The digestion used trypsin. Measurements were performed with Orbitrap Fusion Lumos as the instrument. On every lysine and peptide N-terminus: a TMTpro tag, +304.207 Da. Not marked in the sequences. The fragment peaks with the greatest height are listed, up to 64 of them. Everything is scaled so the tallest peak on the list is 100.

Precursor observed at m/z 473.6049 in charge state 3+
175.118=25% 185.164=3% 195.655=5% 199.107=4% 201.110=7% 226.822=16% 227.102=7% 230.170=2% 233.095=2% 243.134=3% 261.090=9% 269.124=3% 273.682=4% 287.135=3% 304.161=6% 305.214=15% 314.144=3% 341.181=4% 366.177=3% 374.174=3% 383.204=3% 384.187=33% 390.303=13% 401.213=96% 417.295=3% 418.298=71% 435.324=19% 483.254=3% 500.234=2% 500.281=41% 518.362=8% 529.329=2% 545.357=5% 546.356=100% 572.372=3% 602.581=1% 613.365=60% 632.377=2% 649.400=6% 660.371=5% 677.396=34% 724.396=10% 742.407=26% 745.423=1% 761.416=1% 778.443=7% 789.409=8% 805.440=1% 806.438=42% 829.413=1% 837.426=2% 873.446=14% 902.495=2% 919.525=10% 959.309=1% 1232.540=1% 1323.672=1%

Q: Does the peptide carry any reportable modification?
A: Modifications to report: none.

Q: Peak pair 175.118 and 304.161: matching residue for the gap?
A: With a residue mass of 129.043, glutamate (E) matches the gap of 129.043.

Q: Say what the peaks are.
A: {"y(1)": 175.118, "y(2)": 304.161, "y(3)": 401.213, "y(3)^2": 201.110, "y(4)": 500.281, "y(5)": 613.365, "y(6)": 742.407, "y(7)": 873.446, "b(1)": 418.298, "b(2)": 546.356, "b(3)": 677.396, "b(4)": 806.438, "b(5)": 919.525, "y(2)-NH3": 287.135, "y(3)-H2O": 383.204, "y(3)-NH3": 384.187, "y(4)-NH3": 483.254, "y(6)-H2O": 724.396, "b(2)-NH3": 529.329, "b(3)-NH3": 660.371, "b(4)-NH3": 789.409, "b(5)-NH3": 902.495, "a(1)": 390.303, "a(2)": 518.362, "a(3)": 649.400, "a(4)": 778.443, "internal PE-CO": 199.107, "internal PE": 227.102, "internal ME-CO": 233.095, "internal EL": 243.134, "internal ME": 261.090, "internal MEL": 374.174, "tag ion": 305.214}

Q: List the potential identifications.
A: LQMELVPER
Probability: 0.99

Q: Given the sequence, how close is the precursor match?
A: Error in ppm: +0.3 (calculated m/z 473.6047).

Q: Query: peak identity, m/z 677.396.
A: The annotation at m/z 677.396 is b(3), which stands for the first 3 residues (LQM), charge 1+.

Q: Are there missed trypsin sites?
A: None present.

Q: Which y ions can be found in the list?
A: y1, y2, y3, y4, y5, y6 and y7.